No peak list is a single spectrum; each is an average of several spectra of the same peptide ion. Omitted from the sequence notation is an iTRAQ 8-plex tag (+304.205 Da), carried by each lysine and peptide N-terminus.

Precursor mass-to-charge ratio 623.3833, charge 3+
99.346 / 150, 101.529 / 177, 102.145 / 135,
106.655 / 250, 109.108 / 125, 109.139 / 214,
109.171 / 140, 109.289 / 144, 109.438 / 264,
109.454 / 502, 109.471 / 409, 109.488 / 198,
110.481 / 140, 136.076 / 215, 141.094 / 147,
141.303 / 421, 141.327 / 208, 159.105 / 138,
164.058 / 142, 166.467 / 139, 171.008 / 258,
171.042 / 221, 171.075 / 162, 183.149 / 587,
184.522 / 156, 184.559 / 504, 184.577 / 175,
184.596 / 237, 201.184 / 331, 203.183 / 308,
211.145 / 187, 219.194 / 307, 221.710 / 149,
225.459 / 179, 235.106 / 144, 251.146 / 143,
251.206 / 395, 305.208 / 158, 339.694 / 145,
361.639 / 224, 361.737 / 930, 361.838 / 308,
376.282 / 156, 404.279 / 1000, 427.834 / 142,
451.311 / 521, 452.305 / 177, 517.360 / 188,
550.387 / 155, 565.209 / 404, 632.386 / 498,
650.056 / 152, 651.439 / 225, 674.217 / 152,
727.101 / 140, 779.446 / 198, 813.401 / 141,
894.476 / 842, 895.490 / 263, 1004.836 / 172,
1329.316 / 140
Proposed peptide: VIDFDLPITVK
Probability correct: 99%
Modifications: only the fixed ones; Monoisotopic mass: 1867.1280 Da; Explained intensity: 26%; Order taken from the database: L6-I8
Assignments:
305.208 → cleaved tag
376.282 → a_1
404.279 → b_1
451.311 → y_1
517.360 → b_2
550.387 → y_2
632.386 → b_3
651.439 → y_3
779.446 → b_4
894.476 → b_5
895.490 → b_5 13C

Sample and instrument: organism=Arabidopsis thaliana. Fragment ions were generated by HCD.